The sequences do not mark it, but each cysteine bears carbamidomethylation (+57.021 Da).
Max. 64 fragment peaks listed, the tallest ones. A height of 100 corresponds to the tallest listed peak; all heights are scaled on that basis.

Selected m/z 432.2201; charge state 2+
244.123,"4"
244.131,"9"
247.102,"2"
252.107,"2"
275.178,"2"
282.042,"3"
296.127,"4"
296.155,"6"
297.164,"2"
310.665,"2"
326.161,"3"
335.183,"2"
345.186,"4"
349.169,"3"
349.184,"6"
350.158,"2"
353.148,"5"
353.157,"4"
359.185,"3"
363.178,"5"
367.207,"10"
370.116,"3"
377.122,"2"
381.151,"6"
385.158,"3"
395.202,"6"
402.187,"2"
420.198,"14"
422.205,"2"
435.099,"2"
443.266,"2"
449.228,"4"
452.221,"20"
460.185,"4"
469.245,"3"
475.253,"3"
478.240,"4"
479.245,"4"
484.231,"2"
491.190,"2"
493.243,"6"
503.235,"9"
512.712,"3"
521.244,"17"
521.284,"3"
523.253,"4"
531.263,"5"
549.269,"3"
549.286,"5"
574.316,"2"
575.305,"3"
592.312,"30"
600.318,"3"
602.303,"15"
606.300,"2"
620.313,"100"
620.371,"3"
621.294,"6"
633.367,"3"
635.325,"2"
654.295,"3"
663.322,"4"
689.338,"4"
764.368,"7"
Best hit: VTGHGPAPAG
Confidence: 99%
Elemental formula: C37H58N12O12 | Calculated mass: 862.4297 Da | Bonds covered: 8 of 9 | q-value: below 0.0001 | Organism: Caulobacter vibrioides | Cleavage: one end was not made by the enzyme | Order taken from the database: A9-G10
Ion assignments:
244.131  y3
469.245  y6
606.300  y7
663.322  y8
764.368  y9
395.202  b4
452.221  b5
549.286  b6
620.313  b7
310.665  b7++
359.185  b8++
531.263  b6-H2O
602.303  b7-H2O
367.207  a4
521.284  a6
252.107  int(GHG)
353.157  int(TGHG)
363.178  int(HGPA)

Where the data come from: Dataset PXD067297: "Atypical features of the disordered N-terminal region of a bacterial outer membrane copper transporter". Sample: Caulobacter vibrioides NA1000. Sample details: strain: NA1000; medium: PYE. Cleaved with trypsin. Measured on timsTOF Pro.